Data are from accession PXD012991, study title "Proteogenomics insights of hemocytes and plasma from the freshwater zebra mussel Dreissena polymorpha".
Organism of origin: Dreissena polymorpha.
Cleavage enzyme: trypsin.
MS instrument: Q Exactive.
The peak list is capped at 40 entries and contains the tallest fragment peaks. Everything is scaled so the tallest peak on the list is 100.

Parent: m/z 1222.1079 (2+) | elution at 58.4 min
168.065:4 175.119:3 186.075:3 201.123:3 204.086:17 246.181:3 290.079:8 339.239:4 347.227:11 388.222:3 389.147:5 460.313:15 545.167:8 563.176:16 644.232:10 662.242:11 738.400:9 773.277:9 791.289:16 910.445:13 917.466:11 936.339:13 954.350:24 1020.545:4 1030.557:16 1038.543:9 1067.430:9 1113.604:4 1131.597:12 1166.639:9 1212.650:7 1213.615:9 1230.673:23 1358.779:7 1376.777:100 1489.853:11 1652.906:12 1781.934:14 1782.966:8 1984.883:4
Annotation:
| m/z | ion |
|---|---|
| 246.181 | y_2 +VK |
| 347.227 | y_3 +T |
| 460.313 | y_4 +I |
| 738.400 | y_6 +YD |
| 910.445 | y_8 +GD |
| 1038.543 | y_9 +K |
| 1166.639 | y_10 +K |
| 1376.777 | y_12 +PI |
| 1489.853 | y_13 +I |
| 1652.906 | y_14 +Y |
| 1781.934 | y_15 +E |
| 563.176 | b_5 |
| 662.242 | b_6 +V |
| 791.289 | b_7 +E |
| 954.350 | b_8 +Y |
| 1067.430 | b_9 +I |
| 1020.545 | y_9-H2O |
| 1358.779 | y_12-H2O |
| 545.167 | b_5-H2O |
| 644.232 | b_6-H2O |
| 773.277 | b_7-H2O |
| 936.339 | b_8-H2O |
| 201.123 | internal-TV |
| 290.079 | internal-C(+57.02)E |
| 339.239 | internal-PIK |
| 389.147 | internal-C(+57.02)EV |
Possible peptides:
* DGTC(+57.02)EVEYIPIKKGDYDITVK: 99%
Elemental formula: C108H171N25O37S | Calculated mass: 2442.1988 Da | From protein: Uncharacterized protein (DPMN_118122, A0A9D4JN80) | Protein positions: 2636-2656 | Protein's organism: Dreissena polymorpha | Precursor neutral mass: 2442.201 Da | Order not shown by the fragments: D1-E5, P10-I11, G14-D15, Y16-D17, V20-K21